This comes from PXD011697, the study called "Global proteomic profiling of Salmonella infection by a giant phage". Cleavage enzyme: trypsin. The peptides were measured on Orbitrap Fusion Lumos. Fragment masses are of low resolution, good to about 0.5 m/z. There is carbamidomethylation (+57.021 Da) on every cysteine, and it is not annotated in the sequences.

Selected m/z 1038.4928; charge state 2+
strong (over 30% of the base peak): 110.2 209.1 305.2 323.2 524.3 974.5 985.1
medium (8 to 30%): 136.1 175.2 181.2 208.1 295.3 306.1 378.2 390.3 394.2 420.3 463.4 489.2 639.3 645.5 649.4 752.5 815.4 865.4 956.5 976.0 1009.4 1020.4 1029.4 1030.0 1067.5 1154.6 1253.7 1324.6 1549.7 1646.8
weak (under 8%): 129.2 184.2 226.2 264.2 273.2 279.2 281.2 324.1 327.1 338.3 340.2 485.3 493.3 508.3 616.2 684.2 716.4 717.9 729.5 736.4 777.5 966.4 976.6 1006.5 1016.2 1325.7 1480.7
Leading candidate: HANP[+15.9949]CGVAVSTTILDAYDR - 70%
Measured neutral mass: 2074.971 Da
Fragment ions:
Y immonium	136.1
y1	175.2
a2	181.2
b2	209.1
y2-NH3	273.2
a3	295.3
b3-H2O	305.2
b3	323.2
y4	524.3
y5	639.3
y6 or b7	752.5
y7	865.4
y8	966.4
b10	1009.4
precursor-H2O 2+	1029.4
y9	1067.5
y10	1154.6
y11	1253.7
y12 or b13	1324.6
y14	1480.7